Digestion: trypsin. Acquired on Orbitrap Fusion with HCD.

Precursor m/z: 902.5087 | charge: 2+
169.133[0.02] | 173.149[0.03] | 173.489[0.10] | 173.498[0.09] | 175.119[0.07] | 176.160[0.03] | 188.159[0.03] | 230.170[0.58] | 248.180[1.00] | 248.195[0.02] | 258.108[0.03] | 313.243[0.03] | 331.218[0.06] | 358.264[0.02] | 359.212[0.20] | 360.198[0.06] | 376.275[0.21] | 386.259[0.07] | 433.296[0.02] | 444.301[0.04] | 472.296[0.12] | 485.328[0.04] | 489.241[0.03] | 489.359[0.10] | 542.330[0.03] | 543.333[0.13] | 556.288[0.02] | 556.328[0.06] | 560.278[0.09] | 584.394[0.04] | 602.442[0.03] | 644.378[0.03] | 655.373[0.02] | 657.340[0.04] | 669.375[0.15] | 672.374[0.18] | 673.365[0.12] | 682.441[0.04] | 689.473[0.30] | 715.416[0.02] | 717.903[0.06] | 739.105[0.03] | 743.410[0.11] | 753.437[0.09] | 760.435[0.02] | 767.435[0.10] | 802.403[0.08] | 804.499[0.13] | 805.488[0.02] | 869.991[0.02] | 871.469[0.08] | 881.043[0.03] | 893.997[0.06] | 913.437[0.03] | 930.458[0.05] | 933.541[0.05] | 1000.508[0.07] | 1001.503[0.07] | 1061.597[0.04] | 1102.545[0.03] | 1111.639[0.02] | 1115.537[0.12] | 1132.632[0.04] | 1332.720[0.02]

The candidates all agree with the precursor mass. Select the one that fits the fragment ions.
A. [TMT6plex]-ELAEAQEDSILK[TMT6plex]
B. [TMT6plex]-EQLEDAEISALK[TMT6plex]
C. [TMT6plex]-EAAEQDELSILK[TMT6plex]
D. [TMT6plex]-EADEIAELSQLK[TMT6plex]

The answer is A. How many b and y ions match? 17 for A, 3 for B, 6 for C and 3 for D.

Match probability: 99%
Explained peaks: intact tag (230.170), y4 (689.473), y1 (376.275), b1 (359.212), b4 (672.374), y5 (804.499), b3 (543.333), b2 (472.296), b8 (1115.537), b5 (743.410), y2 (489.359), b6 (871.469), b7 13C (1001.503), b7 (1000.508), precursor-NH3^2+ (893.997), a1 (331.218), y6 (933.541), y7 (1061.597), a2 (444.301), y8 (1132.632), y3 (602.442), a4 (644.378), a5 (715.416), y10 (1332.720), y1-H2O (358.264)